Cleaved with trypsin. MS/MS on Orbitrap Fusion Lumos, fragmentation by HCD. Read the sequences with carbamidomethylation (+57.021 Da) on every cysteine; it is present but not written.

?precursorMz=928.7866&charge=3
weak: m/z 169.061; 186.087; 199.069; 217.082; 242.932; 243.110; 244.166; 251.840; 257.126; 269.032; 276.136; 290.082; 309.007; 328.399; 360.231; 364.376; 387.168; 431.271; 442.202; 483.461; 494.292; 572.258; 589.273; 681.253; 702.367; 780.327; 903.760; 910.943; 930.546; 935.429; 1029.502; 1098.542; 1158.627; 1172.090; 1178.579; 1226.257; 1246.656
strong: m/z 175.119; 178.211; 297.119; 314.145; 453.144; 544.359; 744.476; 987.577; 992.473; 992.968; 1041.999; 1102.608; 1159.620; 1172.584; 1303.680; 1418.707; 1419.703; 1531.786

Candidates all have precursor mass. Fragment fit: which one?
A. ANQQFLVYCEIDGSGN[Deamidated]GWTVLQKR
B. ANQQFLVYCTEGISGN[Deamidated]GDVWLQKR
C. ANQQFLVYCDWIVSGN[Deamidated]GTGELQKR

A = ANQQFLVYCEIDGSGN[Deamidated]GWTVLQKR.

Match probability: 99%
Fragment matches: 175.12 (y1); 431.27 (y3); 544.36 (y4); 744.48 (y6); 930.55 (y7); 987.58 (y8); 494.29 (y8++); 1102.61 (y9); 1159.62 (y10); 1246.66 (y11); 1303.68 (y12); 1418.71 (y13); 1531.79 (y14); 910.94 (y16++); 992.47 (y17++); 1042.00 (y18++); 1098.54 (y19++); 1172.09 (y20++); 186.09 (b2); 314.15 (b3); 442.20 (b4); 589.27 (b5); 702.37 (b6); 169.06 (b2-NH3); 297.12 (b3-NH3); 243.11 (internal NQ); 257.13 (internal QQ); 276.14 (internal QF); 290.08 (internal CE); 360.23 (internal FLV); 453.14 (internal YCE); 992.97 (y17++ isotope); 1172.58 (y20++ isotope); 1419.70 (y13 isotope)